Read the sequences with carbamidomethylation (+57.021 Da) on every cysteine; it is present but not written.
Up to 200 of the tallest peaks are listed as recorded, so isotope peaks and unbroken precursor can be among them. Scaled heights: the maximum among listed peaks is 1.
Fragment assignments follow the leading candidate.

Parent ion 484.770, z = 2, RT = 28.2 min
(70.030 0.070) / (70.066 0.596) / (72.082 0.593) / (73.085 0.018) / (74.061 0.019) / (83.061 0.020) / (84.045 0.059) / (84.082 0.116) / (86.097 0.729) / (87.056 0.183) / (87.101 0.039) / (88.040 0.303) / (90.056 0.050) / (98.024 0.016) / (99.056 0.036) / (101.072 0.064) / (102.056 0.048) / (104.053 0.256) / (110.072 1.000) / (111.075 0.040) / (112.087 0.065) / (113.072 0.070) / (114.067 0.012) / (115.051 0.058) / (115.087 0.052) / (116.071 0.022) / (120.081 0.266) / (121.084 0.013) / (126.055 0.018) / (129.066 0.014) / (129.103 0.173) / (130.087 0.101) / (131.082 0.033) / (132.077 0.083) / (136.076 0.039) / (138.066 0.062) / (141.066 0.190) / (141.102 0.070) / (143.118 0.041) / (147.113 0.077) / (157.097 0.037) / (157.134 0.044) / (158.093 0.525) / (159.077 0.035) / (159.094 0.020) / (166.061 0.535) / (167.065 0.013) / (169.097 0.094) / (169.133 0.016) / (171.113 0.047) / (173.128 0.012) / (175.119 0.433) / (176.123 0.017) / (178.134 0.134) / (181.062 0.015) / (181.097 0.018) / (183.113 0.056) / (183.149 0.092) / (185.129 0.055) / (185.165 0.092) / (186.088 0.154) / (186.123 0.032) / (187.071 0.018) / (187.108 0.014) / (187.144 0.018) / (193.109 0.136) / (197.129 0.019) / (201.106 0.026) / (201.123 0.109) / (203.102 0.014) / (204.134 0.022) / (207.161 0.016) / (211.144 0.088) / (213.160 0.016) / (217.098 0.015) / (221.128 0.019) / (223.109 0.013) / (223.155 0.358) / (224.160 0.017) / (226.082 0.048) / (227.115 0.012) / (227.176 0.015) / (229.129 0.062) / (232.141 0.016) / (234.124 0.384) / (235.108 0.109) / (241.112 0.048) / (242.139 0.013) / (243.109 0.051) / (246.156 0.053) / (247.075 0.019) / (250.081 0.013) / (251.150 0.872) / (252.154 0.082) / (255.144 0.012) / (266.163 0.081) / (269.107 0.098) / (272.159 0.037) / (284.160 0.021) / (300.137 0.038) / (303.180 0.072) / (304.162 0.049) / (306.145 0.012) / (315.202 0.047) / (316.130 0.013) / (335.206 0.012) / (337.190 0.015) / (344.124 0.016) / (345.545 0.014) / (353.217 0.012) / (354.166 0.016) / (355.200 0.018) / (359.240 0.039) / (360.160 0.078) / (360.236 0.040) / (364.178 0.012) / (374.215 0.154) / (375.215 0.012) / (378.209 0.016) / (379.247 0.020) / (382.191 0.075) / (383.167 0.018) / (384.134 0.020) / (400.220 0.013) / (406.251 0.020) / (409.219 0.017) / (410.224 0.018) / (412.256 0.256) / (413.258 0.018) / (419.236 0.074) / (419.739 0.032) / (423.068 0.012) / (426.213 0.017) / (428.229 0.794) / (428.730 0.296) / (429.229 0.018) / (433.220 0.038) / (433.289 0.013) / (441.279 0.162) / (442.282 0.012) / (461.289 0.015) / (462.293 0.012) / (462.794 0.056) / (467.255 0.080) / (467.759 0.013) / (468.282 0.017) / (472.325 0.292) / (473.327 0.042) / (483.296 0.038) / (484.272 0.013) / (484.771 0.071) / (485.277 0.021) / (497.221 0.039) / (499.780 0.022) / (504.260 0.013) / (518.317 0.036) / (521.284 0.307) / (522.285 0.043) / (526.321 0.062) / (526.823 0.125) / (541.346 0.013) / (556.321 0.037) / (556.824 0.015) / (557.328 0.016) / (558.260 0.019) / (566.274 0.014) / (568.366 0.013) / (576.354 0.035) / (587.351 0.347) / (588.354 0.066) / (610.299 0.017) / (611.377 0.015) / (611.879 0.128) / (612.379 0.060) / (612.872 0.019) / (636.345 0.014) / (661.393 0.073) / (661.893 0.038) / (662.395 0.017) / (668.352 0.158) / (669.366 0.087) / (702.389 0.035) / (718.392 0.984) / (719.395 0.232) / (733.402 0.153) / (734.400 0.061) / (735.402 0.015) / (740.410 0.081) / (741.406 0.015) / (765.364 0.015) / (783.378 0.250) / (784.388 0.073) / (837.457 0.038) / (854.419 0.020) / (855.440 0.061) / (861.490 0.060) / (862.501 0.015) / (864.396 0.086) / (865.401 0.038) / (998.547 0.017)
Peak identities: 175.119 = y1 +R; 246.156 = y2 +A; 359.240 = y3 +I; 472.325 = y4 +L; 587.351 = y5 +D; 718.392 = y6 +M; 428.229 = y7++ +H; 251.150 = b2 +LH; 382.191 = b3 +M; 497.221 = b4 +D; 610.299 = b5 +L; 158.093 = y1-NH3; 229.129 = y2-NH3; 364.178 = b3-H2O; 223.155 = a2; 484.771 = parent++; 157.134 = int IA-CO; 185.129 = int IA; 227.176 = int LI; 241.112 = int HM-CO; 247.075 = int MD; 269.107 = int HM; 360.160 = int MDL; 384.134 = int HMD; 86.097 = imm. L/I; 88.040 = imm. D; 104.053 = imm. M; 110.072 = imm. H; 112.087 = imm. R-NH3; 87.101 = imm. L/I isotope; 111.075 = imm. H isotope; 176.123 = y1 isotope; 224.160 = a2 isotope; 252.154 = b2 isotope; 428.730 = y7++ isotope; 429.229 = y7++ 2nd isotope; 473.327 = y4 isotope; 485.277 = parent++ isotope; 588.354 = y5 isotope; 719.395 = y6 isotope
Assignment: LHMDLIAR (confidence 0.99)
Modified residues: none; Molecular formula: C42H73N13O11S; Theoretical neutral mass: 967.5273 Da; Matched intensity: 46%; Bond coverage: 7 of 7; Neutral mass: 967.525 Da
Another precursor seems to contribute: MPAWAPPAK, 2+, precursor 484.76. Ions: 147.113 = y1; 300.137 = b3; 315.202 = y3; 412.256 = y4; 483.296 = y5; 740.410 = y7; 837.457 = y8

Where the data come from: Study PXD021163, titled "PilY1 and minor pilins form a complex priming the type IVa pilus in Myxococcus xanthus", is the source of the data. The sample was sourced from Myxococcus xanthus DK 1622. Recorded for this sample: strain: DK1622 derivative. The sample was digested using trypsin. Acquired on Q Exactive.